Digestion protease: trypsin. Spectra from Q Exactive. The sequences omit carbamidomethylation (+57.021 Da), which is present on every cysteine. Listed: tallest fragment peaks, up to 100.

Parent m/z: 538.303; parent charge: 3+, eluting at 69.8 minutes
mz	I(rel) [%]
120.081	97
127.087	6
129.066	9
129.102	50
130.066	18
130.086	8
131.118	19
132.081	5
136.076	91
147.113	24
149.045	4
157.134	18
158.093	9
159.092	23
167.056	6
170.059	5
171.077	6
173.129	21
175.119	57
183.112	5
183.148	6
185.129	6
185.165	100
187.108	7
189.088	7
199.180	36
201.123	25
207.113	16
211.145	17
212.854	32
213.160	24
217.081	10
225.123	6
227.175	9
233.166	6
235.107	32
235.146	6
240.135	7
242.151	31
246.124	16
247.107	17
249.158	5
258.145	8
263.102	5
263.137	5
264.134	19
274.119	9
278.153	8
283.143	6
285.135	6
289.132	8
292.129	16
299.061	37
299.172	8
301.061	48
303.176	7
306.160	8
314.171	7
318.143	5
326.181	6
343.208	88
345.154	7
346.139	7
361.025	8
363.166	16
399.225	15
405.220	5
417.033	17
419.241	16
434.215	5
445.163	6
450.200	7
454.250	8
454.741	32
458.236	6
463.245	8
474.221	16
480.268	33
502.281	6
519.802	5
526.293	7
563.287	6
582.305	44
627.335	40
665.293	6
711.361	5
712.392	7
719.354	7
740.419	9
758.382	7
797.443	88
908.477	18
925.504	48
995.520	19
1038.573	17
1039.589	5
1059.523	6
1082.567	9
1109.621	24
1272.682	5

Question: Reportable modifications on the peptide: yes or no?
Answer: Nope.

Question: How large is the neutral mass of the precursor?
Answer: Computed: 1611.887 Da. Method: (m/z − 1.00728) × 3.

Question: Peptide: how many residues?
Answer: 14 residues in total.

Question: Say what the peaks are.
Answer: {"y1": 175.12, "y3": 343.21, "y4": 480.27, "y5": 627.34, "y5^2+": 314.17, "y6": 740.42, "y7": 797.44, "y7^2+": 399.23, "y8": 925.50, "y9": 1038.57, "y10": 1109.62, "y11": 1272.68, "b2": 213.16, "y1-NH3": 158.09, "y3-NH3": 326.18, "y8-NH3": 908.48, "y8-NH3^2+": 454.74, "a2": 185.17, "int AL-CO": 157.13, "int AL": 185.13, "int YA-CO": 207.11, "int YA": 235.11, "int LQ": 242.15, "int QY-CO": 264.13, "int FH": 285.14, "int QY": 292.13, "int LQG": 299.17, "int QYA": 363.17, "imm(F)": 120.08, "imm(Y)": 136.08}

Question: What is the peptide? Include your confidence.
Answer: VLQYALQGLFHPAR [99%]